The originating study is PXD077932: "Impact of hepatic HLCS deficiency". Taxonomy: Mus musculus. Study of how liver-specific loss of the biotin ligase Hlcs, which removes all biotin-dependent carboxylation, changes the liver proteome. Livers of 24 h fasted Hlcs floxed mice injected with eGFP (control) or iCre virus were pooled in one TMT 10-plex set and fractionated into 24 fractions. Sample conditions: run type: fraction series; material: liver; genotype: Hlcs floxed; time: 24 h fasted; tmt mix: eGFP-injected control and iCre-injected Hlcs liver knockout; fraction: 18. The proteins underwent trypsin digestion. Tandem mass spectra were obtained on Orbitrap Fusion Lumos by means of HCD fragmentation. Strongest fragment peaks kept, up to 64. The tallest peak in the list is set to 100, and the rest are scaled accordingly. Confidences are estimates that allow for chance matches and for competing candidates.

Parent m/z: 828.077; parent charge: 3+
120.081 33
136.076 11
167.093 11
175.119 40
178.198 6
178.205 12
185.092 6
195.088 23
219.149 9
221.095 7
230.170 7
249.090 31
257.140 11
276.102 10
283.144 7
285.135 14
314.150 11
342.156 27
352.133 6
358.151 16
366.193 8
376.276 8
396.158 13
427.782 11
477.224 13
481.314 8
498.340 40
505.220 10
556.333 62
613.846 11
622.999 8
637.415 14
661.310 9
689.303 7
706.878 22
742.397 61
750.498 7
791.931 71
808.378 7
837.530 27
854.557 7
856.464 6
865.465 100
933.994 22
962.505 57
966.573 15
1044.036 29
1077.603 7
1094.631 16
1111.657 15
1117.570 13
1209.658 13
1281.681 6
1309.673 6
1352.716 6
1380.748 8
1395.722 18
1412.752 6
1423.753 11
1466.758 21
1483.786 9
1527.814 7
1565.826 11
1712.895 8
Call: M[Oxidation]TFYGHFVAGEDQESIRPLIR [99%]
Mods: oxidation on M1 | Molecular formula: C111H168N30O33S | Monoisotopic mass: 2481.2111 Da | Matched intensity: 85% | Bond coverage: 13 of 20 | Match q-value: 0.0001 | Protein: Proline dehydrogenase 1, mitochondrial (Prodh, Q9WU79) | Residues: 110-130 | Species: Mus musculus
What each peak is: [(120.081, "imm F"), (136.076, "imm Y"), (167.093, "int. GH-CO"), (175.119, "y1"), (185.092, "b2-CH4SO"), (195.088, "int. GH"), (221.095, "a2"), (249.090, "b2"), (257.140, "int. HF-CO"), (285.135, "int. HF"), (342.156, "int. GHF"), (358.151, "int. YGH"), (396.158, "b3"), (427.782, "y7(2+)"), (481.314, "y4-NH3"), (498.340, "y4"), (505.220, "int. FYGH"), (556.333, "y9(2+)"), (613.846, "y10(2+)"), (637.415, "y5-NH3"), (689.303, "b6-CH4SO"), (706.878, "y12(2+)"), (742.397, "y13(2+)"), (750.498, "y6-NH3"), (791.931, "y14(2+)"), (837.530, "y7-NH3"), (854.557, "y7"), (856.464, "y15-H2O(2+)"), (865.465, "y15(2+)"), (933.994, "y16(2+)"), (962.505, "y17(2+)"), (966.573, "y8-NH3"), (1044.036, "y18(2+)"), (1094.631, "y9-NH3"), (1111.657, "y9"), (1117.570, "y19(2+)"), (1209.658, "y10-NH3"), (1395.722, "y12-NH3"), (1412.752, "y12"), (1466.758, "y13-NH3"), (1483.786, "y13"), (1565.826, "y14-NH3"), (1712.895, "y15-NH3")]